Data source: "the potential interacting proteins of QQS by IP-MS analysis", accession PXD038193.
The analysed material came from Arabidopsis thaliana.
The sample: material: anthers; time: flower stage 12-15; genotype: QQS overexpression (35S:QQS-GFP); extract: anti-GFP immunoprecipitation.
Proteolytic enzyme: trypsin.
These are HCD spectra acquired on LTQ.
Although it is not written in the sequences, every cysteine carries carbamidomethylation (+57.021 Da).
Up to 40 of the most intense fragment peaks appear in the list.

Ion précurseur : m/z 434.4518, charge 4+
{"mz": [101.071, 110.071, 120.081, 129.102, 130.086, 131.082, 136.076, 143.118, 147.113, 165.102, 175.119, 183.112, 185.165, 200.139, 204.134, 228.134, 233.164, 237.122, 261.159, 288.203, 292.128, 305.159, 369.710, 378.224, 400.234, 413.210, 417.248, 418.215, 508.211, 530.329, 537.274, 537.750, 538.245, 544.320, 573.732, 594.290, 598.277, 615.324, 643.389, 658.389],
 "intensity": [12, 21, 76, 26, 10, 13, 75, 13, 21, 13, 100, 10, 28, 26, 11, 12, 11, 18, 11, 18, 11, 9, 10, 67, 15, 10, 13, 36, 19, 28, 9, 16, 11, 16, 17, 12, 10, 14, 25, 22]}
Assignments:
  120.081 imm F
  136.076 imm Y
  129.102 y1-H2O
  147.113 y1
  110.071 imm H
  101.071 imm Q
  204.134 y2
  130.086 y1-NH3
  598.277 y10^2+
Best candidate: FQTYTETHWEAHGK, probability 55%